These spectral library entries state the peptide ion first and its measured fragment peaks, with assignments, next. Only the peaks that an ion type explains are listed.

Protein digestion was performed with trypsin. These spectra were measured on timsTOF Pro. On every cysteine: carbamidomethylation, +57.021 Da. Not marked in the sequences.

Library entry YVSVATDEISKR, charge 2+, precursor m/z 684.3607
235.141 10 a2
350.172 21 b3
460.250 6 y8^2
632.371 7 y5
675.859 7 prec-NH3^2
747.394 10 y6
831.415 4 y7-NH3
848.454 19 y7
919.486 81 y8
1088.578 9 y10-NH3
1105.589 100 y10
Confidence in the match: 99%

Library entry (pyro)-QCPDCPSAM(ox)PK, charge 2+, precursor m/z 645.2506
272.069 4 b2
327.204 6 y3-CH4SO
345.120 19 internal-CPS
373.116 31 internal-CPD
391.199 13 y3
403.166 25 internal-PSAM(ox)
462.240 4 y4
484.146 13 b4
485.273 8 y5-CH4SO
500.716 10 y9-H2O^2
549.268 23 y5
582.324 76 y6-CH4SO
628.310 15 y6-H2O
742.355 18 y7-CH4SO
788.332 6 y7-H2O
806.351 46 y7
857.377 17 y8-CH4SO
921.379 50 y8
954.430 43 y9-CH4SO
1018.430 100 y9
Confidence in the match: 99%

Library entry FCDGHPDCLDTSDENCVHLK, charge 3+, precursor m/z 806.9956
308.105 16 b2
397.260 15 y3
495.170 19 b8^2
496.321 14 y4
589.217 18 a5
617.216 12 b5
656.356 19 y5
703.251 9 b12^2
770.401 18 y6
899.435 14 y7
1014.460 24 y8
1047.435 13 y18-H2O^2
1101.492 12 y9
1136.938 13 b19^2
1802.779 55 y15
2111.873 34 y18
2418.972 100 prec
Confidence in the match: 99%

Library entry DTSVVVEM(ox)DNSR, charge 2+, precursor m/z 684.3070
286.102 31 b3-H2O
375.186 8 a4
385.170 15 b4-H2O
403.181 14 b4
433.686 7 y7^2
484.239 5 b5-H2O
502.251 18 b5
532.754 4 y9^2
574.256 8 y5-CH4SO
638.256 21 y5
703.302 39 y6-CH4SO
749.282 4 y6-H2O
767.295 62 y6
802.366 35 y7-CH4SO
866.364 100 y7
901.438 33 y8-CH4SO
965.434 75 y8
1064.505 7 y9
Confidence in the match: 99%